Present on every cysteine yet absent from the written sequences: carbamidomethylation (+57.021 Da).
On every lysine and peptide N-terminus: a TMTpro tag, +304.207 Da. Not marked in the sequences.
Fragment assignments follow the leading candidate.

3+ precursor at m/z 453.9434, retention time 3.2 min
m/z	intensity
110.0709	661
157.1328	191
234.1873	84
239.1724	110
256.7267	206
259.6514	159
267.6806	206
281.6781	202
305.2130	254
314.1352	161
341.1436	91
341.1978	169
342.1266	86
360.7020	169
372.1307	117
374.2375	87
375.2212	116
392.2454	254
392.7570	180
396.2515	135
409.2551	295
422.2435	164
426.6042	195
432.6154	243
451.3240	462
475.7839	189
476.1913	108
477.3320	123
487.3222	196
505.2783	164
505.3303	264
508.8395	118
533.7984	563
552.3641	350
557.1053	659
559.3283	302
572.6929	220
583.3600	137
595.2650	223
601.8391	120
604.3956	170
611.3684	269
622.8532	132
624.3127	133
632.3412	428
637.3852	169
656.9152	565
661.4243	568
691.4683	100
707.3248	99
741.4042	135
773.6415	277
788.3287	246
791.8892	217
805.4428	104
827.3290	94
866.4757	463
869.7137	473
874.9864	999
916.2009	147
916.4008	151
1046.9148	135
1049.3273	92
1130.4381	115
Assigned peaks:
451.3240,y1 +K
552.3641,y2 +T
392.2454,b1 +S
505.3303,b2 +I
604.3956,b3 +V
661.4243,b4 +G
267.6806,y2-18^2+
341.1978,y3-18^2+
475.7839,y6-18^2+
487.3222,b2-18
477.3320,a2
305.2130,tag ion
Rank 1: SIVGM[Oxidation]TK (very strong)
PTMs: oxidation on M5
Elemental formula: C47[13C]14H108N10[15N]4O17S
Error: -0.4 ppm
Intensity explained: 21%
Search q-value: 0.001
From protein: Sorting nexin-2 (SNX2, O60749)
Protein positions: 212-218
Precursor neutral mass: 1358.808 Da
Residues whose order the peaks leave open: none

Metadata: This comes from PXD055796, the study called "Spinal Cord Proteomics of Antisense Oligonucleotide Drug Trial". Source species: Homo sapiens. Recorded for this sample: run type: fraction series; material: spinal cord tissue; extract: high-pH reversed-phase peptide fraction; fraction: 23. Digestion of the proteins employed trypsin. Instrument = Orbitrap Astral; fragmentation = HCD.